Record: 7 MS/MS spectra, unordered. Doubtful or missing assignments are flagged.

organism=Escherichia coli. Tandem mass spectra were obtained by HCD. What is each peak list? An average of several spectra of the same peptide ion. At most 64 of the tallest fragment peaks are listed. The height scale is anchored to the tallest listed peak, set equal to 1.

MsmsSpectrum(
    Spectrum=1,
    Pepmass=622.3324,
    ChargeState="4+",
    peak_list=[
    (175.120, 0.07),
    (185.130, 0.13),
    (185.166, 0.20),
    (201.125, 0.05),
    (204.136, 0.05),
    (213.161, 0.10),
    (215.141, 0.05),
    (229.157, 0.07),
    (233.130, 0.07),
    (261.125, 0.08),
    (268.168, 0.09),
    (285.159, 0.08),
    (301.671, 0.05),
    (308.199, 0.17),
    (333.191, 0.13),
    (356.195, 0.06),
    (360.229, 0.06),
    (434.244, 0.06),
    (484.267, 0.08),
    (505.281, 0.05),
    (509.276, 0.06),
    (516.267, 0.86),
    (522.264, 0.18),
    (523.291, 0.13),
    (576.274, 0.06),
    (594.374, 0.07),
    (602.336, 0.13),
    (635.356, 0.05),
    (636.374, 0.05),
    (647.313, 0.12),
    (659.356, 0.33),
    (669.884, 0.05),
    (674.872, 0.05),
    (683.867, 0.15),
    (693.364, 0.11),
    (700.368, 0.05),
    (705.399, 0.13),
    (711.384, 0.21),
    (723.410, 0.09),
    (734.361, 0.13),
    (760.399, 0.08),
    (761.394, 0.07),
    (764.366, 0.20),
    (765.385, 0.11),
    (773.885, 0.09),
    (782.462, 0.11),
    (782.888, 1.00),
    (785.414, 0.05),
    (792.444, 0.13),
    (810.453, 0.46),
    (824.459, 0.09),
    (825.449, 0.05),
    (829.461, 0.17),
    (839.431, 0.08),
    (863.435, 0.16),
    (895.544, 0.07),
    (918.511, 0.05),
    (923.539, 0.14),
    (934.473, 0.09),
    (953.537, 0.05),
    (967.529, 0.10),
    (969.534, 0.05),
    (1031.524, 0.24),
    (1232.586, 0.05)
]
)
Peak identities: y6 at 659.356, b5 at 522.264, y8 at 829.461, b12²⁺ at 683.867, b2 at 185.130, y5 at 602.336, internal-IGP at 268.168, internal-QGIG at 356.195, y3 at 434.244, b12-H2O²⁺ at 674.872, y5²⁺ at 301.671, y4 at 505.281, b6 at 635.356
Possible identities: {"LAEHALEKLTPYYQGIGPAWTK": "confident"}

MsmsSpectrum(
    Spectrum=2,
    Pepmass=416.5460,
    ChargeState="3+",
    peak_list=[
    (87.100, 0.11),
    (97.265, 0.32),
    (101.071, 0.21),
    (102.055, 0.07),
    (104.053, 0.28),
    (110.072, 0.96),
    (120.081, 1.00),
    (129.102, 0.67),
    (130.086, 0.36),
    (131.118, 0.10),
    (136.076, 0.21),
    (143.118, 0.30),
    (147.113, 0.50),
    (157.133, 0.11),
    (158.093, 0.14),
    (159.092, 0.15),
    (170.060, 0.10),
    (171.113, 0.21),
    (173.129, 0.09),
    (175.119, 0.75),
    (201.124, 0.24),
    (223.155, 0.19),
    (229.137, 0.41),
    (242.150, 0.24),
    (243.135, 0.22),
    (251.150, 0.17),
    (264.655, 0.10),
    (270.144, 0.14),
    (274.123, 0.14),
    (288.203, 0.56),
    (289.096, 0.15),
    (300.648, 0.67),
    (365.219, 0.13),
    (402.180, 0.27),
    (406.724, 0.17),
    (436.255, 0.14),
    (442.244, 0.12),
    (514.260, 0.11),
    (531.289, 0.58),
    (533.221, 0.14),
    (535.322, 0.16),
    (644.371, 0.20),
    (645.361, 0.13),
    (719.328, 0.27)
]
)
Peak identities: y1 at 175.119, y4 at 531.289, y2 at 288.203, imm. M at 104.053, b3 at 402.180, imm. Q at 101.071, y5 at 644.371, y1-NH3 at 158.093, b2 at 274.123, b4 at 533.221, y4-NH3 at 514.260, imm. E at 102.055
Possible identities: {"LC(cam)QMAINELR": "confident"}

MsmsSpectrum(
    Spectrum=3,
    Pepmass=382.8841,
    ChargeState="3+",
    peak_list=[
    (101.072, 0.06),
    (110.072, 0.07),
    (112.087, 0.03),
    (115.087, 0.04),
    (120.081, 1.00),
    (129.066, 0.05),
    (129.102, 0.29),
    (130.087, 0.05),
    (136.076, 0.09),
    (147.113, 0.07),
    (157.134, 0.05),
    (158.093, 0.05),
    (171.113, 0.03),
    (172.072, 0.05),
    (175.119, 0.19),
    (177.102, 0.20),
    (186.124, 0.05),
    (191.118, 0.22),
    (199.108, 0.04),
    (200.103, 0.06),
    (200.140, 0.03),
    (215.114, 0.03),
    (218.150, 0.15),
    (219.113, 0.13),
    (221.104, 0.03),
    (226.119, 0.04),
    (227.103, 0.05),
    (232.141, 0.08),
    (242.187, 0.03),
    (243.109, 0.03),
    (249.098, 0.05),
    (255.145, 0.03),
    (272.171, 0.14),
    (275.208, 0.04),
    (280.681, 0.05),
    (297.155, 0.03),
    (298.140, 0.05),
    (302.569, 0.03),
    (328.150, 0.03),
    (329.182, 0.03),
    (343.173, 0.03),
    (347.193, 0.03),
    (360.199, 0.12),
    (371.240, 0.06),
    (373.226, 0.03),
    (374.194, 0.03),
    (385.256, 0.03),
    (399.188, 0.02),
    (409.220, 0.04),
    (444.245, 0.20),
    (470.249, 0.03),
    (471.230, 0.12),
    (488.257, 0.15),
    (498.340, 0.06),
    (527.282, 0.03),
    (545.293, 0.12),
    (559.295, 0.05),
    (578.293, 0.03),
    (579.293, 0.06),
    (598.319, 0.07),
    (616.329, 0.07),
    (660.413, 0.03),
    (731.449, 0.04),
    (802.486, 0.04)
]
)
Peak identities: imm. F at 120.081, y1 at 175.119, y4 at 488.257, y4-NH3 at 471.230, y3 at 360.199, y2 at 232.141, imm. Q at 101.072, y1-NH3 at 158.093, y5 at 559.295, b2 at 242.187, y3-NH3 at 343.173, y4-H2O at 470.249, imm. R-NH3 at 112.087, y2-NH3 at 215.114
Possible identities: {"LKAQFAQQGR": "confident"}

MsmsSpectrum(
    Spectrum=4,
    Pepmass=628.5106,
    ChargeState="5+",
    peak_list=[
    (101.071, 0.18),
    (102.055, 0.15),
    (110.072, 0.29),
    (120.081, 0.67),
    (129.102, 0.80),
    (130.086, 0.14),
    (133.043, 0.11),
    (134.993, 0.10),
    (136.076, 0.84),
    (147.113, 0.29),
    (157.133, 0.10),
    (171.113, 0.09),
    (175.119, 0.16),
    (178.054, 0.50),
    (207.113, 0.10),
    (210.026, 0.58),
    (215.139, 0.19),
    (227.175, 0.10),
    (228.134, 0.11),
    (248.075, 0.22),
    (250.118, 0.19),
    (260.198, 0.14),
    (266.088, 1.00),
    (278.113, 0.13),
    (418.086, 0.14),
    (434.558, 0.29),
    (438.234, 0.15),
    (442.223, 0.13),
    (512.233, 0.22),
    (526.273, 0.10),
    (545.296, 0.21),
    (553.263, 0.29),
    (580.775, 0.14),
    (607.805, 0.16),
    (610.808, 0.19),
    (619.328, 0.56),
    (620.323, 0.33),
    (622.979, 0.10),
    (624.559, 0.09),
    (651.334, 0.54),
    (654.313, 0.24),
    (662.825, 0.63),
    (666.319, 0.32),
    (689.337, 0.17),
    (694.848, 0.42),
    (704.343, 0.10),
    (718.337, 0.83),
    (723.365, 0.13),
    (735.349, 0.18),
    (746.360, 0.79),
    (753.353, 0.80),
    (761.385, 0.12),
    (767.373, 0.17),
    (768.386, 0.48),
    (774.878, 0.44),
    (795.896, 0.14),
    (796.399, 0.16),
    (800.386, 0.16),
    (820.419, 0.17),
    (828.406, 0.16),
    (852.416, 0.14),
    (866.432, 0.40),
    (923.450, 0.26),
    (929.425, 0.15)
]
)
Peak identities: imm. Y at 136.076, b11²⁺ at 718.337, y1-H2O at 129.102, imm. F at 120.081, b12²⁺ at 774.878, y1 at 147.113, y4 at 553.263, imm. H at 110.072, y8 at 923.450, b10²⁺ at 654.313, imm. Q at 101.071, y11²⁺ at 689.337, y13²⁺ isotope at 796.399, y10²⁺ at 607.805, y3 at 438.234, imm. E at 102.055, b9²⁺ at 580.775, y7 at 852.416, y13²⁺ at 795.896, y1-NH3 at 130.086, y6 at 723.365, y9²⁺ at 526.273
Possible identities: {"LKEVM(ox)EYHNFQLVNYYKAEAVDYQK": "confident"}

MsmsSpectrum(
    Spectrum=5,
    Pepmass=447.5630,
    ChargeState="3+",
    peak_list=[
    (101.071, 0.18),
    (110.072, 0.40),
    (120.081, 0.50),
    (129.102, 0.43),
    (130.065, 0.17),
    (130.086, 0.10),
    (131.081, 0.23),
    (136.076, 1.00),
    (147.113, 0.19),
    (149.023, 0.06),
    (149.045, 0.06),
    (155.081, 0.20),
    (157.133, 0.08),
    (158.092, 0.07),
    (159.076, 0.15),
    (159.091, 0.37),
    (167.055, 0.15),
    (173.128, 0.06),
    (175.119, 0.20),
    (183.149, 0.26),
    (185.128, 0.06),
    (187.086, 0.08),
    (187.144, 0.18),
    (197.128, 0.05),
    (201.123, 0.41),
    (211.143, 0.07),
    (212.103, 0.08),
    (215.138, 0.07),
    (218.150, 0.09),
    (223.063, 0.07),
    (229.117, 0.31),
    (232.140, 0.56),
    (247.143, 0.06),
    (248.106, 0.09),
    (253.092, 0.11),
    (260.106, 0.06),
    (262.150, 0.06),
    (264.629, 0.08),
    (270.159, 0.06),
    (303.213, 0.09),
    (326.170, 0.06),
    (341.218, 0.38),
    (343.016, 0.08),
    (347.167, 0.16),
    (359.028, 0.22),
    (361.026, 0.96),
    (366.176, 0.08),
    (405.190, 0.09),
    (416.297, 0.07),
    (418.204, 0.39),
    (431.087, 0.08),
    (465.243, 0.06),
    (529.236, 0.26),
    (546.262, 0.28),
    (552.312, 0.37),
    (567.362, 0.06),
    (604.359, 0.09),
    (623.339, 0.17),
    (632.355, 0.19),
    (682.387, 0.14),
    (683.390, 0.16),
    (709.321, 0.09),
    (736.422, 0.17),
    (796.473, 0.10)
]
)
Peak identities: imm. Y at 136.076, y2 at 232.140, imm. F at 120.081, y4 at 418.204, imm. W at 159.091, y5 at 546.262, y5-NH3 at 529.236, y1 at 175.119, b5 at 632.355, imm. Q at 101.071, y3 at 347.167, internal-FAW at 405.190, y6 at 709.321, a5 at 604.359, y5-H2O²⁺ at 264.629, b2-NH3 at 211.143, y1-NH3 at 158.092
Possible identities: {"KVFAWYQADGR": "confident"}

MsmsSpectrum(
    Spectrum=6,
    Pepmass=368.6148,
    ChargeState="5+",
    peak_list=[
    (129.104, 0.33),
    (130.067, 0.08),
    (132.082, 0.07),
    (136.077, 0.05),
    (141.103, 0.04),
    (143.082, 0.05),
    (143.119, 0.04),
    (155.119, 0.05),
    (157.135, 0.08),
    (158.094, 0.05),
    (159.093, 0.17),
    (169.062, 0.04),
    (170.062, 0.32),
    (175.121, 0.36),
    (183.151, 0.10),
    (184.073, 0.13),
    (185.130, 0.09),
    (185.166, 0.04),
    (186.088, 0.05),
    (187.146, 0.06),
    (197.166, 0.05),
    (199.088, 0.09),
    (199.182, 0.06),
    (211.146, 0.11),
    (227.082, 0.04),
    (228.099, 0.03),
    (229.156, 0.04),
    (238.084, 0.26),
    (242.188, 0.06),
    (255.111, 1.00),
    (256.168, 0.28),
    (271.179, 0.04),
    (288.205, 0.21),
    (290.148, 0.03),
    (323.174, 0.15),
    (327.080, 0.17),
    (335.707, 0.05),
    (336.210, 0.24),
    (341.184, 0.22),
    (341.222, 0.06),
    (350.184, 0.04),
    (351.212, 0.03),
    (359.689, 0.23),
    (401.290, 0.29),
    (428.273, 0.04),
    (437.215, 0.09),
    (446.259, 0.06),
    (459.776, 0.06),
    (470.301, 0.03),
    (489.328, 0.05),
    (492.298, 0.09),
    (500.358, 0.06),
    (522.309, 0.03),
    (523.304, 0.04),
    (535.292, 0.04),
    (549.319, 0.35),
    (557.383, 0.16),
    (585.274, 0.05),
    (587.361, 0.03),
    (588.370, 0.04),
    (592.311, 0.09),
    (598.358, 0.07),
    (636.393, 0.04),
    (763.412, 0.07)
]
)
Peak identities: y1 at 175.121, y3 at 401.290, y2 at 288.205, y5 at 557.383, b11²⁺ at 592.311, b2 at 242.188, y4 at 500.358, y1-NH3 at 158.094, b10²⁺ at 535.292, y2-NH3 at 271.179, b4 at 470.301
Possible identities: {"KLLDEGRAGENVGVLLR": "confident"}

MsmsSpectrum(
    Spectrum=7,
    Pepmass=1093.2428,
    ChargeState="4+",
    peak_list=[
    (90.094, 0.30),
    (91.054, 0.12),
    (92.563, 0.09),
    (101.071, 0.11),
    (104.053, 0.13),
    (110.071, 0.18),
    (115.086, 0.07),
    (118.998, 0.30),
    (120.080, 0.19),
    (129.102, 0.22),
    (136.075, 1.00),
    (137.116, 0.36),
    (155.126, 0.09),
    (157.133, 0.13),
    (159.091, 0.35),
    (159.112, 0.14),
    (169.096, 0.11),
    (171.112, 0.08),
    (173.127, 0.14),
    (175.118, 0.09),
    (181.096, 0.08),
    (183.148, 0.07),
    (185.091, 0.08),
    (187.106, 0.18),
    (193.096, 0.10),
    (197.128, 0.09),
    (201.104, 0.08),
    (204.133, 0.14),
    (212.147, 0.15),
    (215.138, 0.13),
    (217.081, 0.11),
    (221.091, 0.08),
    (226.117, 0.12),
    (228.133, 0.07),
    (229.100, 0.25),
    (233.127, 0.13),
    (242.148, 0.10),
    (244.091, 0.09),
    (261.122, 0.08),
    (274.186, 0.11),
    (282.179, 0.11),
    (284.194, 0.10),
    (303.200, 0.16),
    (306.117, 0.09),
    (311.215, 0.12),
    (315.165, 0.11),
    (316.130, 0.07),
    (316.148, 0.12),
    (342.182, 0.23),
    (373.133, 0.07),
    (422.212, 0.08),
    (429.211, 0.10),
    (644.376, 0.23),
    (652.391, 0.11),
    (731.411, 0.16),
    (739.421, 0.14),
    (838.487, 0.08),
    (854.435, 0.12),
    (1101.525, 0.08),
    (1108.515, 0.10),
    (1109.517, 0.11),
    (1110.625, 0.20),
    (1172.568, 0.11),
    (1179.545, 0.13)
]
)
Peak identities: imm. Y at 136.075, b6 at 644.376, internal-PMI at 342.182, y1-H2O at 129.102, imm. F at 120.080, y2-NH3 at 187.106, y3 at 303.200, b7 at 731.411, y2 at 204.133, imm. M at 104.053, internal-SID at 316.148, imm. Q at 101.071, internal-SPMI at 429.211, internal-SPM at 316.130
Possible identities: {"KVSIDTSSLQYEN(deam)DDLMRPDFN(deam)N(deam)DDYAIACCVSPMIVGK": "tentative"}